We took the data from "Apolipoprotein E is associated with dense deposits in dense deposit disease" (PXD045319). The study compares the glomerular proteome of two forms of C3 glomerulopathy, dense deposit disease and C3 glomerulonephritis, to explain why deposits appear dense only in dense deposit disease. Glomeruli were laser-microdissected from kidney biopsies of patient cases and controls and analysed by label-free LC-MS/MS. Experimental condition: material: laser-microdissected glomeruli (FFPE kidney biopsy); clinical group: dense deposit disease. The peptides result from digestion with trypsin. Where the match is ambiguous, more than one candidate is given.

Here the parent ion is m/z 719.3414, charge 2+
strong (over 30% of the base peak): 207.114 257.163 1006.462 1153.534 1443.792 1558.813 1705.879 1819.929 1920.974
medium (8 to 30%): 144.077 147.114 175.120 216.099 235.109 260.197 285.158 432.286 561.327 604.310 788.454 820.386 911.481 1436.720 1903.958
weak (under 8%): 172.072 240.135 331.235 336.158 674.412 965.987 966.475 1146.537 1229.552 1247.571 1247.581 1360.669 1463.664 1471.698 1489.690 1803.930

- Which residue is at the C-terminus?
  Arginine, i.e. R.

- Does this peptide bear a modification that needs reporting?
  Yes. Modification entry: carbamidomethylation on the N-terminus.

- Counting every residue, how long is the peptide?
  Length: 11 residues.

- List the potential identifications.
  [+57.0215]-NIFWTDSNLDR (85%); or another sequence or form (15%)

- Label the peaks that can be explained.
  y1	175.120
y5	604.310
y7	820.386
y8	1006.462
y9	1153.534
b1	172.072
b2	285.158
a1	144.077
a2	257.163